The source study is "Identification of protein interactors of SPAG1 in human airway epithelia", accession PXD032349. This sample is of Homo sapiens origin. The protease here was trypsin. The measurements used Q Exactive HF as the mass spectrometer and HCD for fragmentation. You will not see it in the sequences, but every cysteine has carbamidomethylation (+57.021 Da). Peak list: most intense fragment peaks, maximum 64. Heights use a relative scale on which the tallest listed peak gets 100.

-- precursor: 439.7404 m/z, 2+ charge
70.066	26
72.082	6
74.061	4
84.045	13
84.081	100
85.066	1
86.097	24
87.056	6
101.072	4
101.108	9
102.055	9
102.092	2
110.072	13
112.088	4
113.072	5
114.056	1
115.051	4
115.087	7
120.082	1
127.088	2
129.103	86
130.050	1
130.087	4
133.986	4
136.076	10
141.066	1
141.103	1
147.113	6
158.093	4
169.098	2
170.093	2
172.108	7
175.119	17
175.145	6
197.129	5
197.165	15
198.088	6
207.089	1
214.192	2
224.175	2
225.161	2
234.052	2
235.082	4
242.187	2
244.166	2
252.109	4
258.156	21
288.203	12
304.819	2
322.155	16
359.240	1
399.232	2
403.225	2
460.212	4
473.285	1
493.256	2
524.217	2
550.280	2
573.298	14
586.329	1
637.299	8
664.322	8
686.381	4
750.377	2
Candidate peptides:
  KLM[Oxidation]SDLR, probability 0.98
Formula: C36H67N11O12S | Calculated monoisotopic mass: 877.4691 Da | Precursor mass error: -3.3 ppm | Explained intensity: 38% | Cleavages seen: 5 of 6 | From protein: Integrator complex subunit 4 (INTS4, Q96HW7) | Protein's organism: Homo sapiens | Neutral mass: 877.466 Da | Order not fixed by the main ion series: M3-S4
Matched peaks:
  175.12 y1
  288.20 y2
  403.23 y3
  637.30 y5
  750.38 y6
  242.19 b2
  158.09 y1-17
  573.30 y5-64
  686.38 y6-64
  224.18 b2-18
  225.16 b2-17
  101.11 a1
  214.19 a2
  84.08 imm K-17
  86.10 imm L/I
  112.09 imm R-17